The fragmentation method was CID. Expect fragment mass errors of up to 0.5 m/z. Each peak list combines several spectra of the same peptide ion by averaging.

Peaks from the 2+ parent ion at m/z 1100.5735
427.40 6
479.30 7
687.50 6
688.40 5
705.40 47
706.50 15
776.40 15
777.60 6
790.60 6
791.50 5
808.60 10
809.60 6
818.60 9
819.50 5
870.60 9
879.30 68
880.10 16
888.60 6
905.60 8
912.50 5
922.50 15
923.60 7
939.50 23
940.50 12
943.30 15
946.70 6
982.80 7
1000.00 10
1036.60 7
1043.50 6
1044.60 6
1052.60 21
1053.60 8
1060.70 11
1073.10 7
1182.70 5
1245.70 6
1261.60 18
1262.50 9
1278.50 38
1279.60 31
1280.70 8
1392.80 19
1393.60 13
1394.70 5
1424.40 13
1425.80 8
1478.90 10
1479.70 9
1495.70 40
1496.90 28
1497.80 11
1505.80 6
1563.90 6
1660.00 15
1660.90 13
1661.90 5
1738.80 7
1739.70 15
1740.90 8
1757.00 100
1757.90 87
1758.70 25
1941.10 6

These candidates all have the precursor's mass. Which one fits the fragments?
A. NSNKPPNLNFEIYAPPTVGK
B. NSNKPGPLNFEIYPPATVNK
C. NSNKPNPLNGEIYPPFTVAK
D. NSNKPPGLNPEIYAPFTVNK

Answer: D
Matched b and y ions by option: 6 for A, 13 for B, 10 for C and 20 for D.

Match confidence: 99%
Ions assigned:
ion	m/z
y6	705.40
y7	776.40
y8	939.50
y9	1052.60
y11	1278.50
y12	1392.80
y13	1505.80
y15	1660.00
y16	1757.00
y16^2	879.30
y17^2	943.30
y18^2	1000.00
y19^2	1043.50
b8	808.60
b9	922.50
b12	1261.60
b14	1495.70
b16	1739.70
y6-H2O	687.50
y16-H2O	1738.80
b4-NH3	427.40
b8-H2O	790.60
b9-NH3	905.60
b14-NH3	1478.90
y6 M+1	706.50
y7 M+1	777.60
b8 M+1	809.60
b9 M+1	923.60
y8 M+1	940.50
y9 M+1	1053.60
b12 M+1	1262.50
y11 M+1	1279.60
y15 M+1	1660.90
y16 M+1	1757.90